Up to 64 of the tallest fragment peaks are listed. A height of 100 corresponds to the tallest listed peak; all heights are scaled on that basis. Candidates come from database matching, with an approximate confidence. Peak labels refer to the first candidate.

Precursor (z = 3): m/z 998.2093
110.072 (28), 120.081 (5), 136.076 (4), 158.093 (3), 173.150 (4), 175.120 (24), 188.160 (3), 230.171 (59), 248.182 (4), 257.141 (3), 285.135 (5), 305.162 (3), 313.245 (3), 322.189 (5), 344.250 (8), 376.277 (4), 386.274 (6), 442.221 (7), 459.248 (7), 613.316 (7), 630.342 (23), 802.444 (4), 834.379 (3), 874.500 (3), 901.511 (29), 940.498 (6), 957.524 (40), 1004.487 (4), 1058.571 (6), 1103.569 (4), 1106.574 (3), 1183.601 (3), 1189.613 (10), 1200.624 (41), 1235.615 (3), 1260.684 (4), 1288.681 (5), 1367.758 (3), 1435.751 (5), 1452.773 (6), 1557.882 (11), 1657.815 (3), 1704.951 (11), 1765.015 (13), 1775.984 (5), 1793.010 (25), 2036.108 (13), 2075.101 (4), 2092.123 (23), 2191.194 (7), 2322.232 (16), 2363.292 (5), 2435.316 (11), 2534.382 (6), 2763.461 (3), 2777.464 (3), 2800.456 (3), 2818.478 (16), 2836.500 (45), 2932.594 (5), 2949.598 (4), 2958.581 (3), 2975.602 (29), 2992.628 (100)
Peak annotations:
prec	2992.628
intact tag	230.171
y10	1200.624
b6	957.524
y7	901.511
H immonium	110.072
b11	1793.010
y1	175.120
b3	630.342
b14	2092.123
b16	2322.232
a11	1765.015
y15	2036.108
b17	2435.316
y12	1704.951
y11	1557.882
b8	1189.613
b3-NH3	613.316
y3-NH3	442.221
y3	459.248
b15	2191.194
b6-NH3	940.498
b7	1058.571
b1	386.274
b18	2534.382
y2	322.189
b9	1288.681
int HF	285.135
y18	2363.292
F immonium	120.081
b10	1435.751
b11-NH3	1775.984
a9	1260.684
b14-NH3	2075.101
y9	1103.569
y6	802.444
y1-NH3	158.093
y10-NH3	1183.601
int HF-CO	257.141
y2-NH3	305.162
Shortlist:
- (+229.16)-REDIVDTMVFK(+229.16)PSDVMLVHFR (0.99)
Modifications: a TMT 6/10/11-plex tag on the N-terminus and a TMT 6/10/11-plex tag on K11
Calculated monoisotopic mass: 2991.6080 Da
Precursor mass error: -0.6 ppm
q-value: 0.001
Protein: Ataxin-2-like protein (ATXN2L, Q8WWM7)
Location: 176-196
Organism: Homo sapiens
Observed mass: 2991.606 Da
Residues whose order the peaks leave open: E2-D3, I4-D6, S13-D14

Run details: In terms of species, the sample is from Homo sapiens. Human iPSC-derived alveolar epithelial type 2 cells (iAEC2s) engineered with a doxycycline-inducible oncogenic KRAS G12D cassette were used to model the earliest events of lung adenocarcinoma initiation. Dox-exposed and vehicle-exposed cells were compared by TMT-labelled deep proteomics and phosphoproteomics; all eight samples were pooled in one TMT set, so every run holds both conditions. Sample conditions: strain: iPSC line with NKX2-1 GFP and SFTPC tdTomato reporters; material: iPSC-derived alveolar epithelial type 2 cells; genotype: doxycycline-inducible KRAS G12D in AAVS1; extract: whole proteome; tmt mix: doxycycline vs vehicle. Peptides were produced with trypsin as the protease. MS instrument: Q Exactive HF-X. Fragment peaks have been charge-reduced to 1+ wherever their charge could be determined.